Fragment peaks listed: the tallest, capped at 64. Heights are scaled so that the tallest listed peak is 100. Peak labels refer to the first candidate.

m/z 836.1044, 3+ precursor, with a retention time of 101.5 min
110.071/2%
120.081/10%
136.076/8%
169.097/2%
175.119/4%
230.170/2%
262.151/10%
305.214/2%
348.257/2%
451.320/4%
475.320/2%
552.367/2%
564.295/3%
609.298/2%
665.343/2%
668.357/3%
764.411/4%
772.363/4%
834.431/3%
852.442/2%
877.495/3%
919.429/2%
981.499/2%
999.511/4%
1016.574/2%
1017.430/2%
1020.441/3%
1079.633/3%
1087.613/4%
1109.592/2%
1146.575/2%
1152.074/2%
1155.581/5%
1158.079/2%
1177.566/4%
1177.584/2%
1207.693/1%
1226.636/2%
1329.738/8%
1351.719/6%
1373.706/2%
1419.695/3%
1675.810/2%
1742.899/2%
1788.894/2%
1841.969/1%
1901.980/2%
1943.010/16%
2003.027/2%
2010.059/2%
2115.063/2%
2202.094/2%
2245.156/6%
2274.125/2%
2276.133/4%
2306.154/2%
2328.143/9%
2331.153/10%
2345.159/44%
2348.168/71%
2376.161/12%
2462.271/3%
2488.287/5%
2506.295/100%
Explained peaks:
ion	m/z
y(1)	175.119
y(2)	262.151
y(10)	1016.574
y(11)	1087.613
y(13)	1329.738
y(16)	1742.899
y(17)	1841.969
y(18)	1943.010
y(20)	2115.063
b(3)	564.295
b(4)	665.343
b(5)	764.411
b(6)	877.495
b(8)	1177.566
b(10)	1419.695
b(14)	1675.810
b(15)	1788.894
b(16)	1901.980
b(17)	2003.027
b(19)	2245.156
prec	2506.295
immonium Y	136.076
tag ion	305.214
Sequence: [+304.2071]-SGDTVLYDLEAGGALLTLESR, carrying a sodium ion in place of a proton (+21.982 Da) at an undetermined site
Confidence in the match: 90%
Neutral mass: 2505.291 Da

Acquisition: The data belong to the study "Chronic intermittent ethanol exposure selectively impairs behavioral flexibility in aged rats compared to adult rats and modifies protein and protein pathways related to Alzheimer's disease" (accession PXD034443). Source species: Rattus norvegicus. Sample details: material: hippocampus; time: aged (70 weeks old at start); tmt mix: ethanol gavage and water gavage rats; fraction: 20. Cleavage enzyme: trypsin. Instrument used: Q Exactive HF.